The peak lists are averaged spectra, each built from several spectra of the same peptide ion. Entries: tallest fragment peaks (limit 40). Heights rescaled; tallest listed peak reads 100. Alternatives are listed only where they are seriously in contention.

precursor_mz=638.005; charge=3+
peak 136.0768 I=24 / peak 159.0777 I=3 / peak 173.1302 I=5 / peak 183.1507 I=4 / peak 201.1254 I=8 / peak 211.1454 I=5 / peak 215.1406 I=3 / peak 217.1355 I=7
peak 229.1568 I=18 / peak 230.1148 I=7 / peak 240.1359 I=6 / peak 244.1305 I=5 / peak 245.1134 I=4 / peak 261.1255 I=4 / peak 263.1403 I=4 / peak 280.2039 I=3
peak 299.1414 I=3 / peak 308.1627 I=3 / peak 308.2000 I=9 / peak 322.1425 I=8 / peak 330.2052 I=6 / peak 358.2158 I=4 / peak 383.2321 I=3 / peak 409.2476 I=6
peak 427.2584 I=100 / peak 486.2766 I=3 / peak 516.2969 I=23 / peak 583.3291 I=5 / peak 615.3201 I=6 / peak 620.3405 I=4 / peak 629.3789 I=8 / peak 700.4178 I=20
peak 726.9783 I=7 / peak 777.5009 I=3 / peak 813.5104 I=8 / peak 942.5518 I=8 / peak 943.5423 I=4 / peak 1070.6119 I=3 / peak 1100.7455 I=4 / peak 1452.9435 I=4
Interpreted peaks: y2 +PF = 263.1403, y4 +PR = 516.2969, y5 +L = 629.3789, y6 +A = 700.4178, y7 +L = 813.5104, y8 +E = 942.5518, y9 +Q = 1070.6119, b2 +SA = 159.0777, b3 +Y = 322.1425, int. PFL = 358.2158, int. ELAL = 427.2584, int. PFLQ = 486.2766, int. PFLQE = 615.3201, immonium Y = 136.0768, y8 M+1 = 943.5423
Assignment: SAYYPFLQELALPRPF (confident, 99%)
Molecular formula: C94H134N20O23; Taxon: Escherichia coli

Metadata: The biological source of the sample is Escherichia coli. Fragmented by HCD.